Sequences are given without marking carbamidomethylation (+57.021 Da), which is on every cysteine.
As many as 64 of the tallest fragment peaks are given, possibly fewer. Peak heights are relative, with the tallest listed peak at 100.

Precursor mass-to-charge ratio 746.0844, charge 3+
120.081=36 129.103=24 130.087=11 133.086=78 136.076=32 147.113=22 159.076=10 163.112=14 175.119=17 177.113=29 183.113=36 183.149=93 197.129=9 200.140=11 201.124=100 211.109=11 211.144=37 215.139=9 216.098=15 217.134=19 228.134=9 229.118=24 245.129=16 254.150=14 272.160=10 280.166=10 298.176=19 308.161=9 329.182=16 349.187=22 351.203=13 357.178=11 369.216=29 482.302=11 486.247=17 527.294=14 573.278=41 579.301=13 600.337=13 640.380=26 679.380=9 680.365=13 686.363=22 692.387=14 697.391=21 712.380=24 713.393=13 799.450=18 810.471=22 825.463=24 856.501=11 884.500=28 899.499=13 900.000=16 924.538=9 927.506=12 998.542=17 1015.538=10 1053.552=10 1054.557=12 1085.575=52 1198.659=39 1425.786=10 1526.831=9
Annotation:
mz,ion
129.103,y1-H2O
130.087,y1-NH3
147.113,y1
201.124,a2
211.109,b2-H2O
229.118,b2
254.150,LSA-H2O internal
272.160,LSA internal
298.176,a3
308.161,b3-H2O
329.182,LTN internal
349.187,y2
369.216,PLSA internal
486.247,y3
573.278,y4
686.363,y5
713.393,y12^2+
799.450,y6
899.499,y16^2+
900.000,y16^2+ M+1
927.506,y7
998.542,y8
1085.575,y9
1198.659,y10
1425.786,y12
1526.831,y13
Shortlist:
  EVPLSALTNILSAQLISHW[+15.9949]K: 90%
Elemental formula: C102H166N26O30; Theoretical neutral mass: 2235.2263 Da; Bonds covered: 14 of 19; Source protein: Plasminogen activator inhibitor 1 (SERPINE1, P05121); Species: Homo sapiens; Residues the ladder does not order: E1-V2, P3-L4, S5-L7, N9-I10

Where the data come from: The sample under study is from Homo sapiens. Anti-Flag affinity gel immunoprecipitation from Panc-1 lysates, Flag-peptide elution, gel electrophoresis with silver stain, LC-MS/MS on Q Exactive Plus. The sample: strain: Panc-1; material: pancreatic ductal adenocarcinoma cells; treatment: pull-down with bait Flag-PAI-1; extract: anti-Flag immunoprecipitate. Protein cleavage by trypsin. Recorded with HCD fragmentation (instrument: Q Exactive Plus).